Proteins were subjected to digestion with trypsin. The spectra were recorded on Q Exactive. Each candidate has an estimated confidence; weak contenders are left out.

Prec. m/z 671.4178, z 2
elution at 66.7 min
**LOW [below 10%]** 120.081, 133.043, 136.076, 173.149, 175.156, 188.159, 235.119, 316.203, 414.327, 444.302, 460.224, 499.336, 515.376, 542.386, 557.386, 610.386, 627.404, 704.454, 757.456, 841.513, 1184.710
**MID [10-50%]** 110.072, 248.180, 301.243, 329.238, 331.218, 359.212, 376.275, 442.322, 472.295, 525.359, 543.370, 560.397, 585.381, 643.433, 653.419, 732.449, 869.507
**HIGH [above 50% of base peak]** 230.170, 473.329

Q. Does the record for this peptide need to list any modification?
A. Yes, the peptide carries a TMT 6/10/11-plex tag on the N-terminus and a TMT 6/10/11-plex tag on K7.

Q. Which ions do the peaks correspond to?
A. 376.275: y1, 473.329: y2, 610.386: y3, 757.456: y4, 359.212: b1, 472.295: b2, 585.381: b3, 732.449: b4, 869.507: b5, 331.218: a1, 444.302: a2, 557.386: a3, 704.454: a4, 841.513: a5, 235.119: int(HP), 110.072: Imm-H, 120.081: Imm-F, 230.170: cleaved tag

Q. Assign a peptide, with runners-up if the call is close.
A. {"[TMT6plex]-EILFHPK[TMT6plex]": 0.99}

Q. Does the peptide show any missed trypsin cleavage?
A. No site was missed.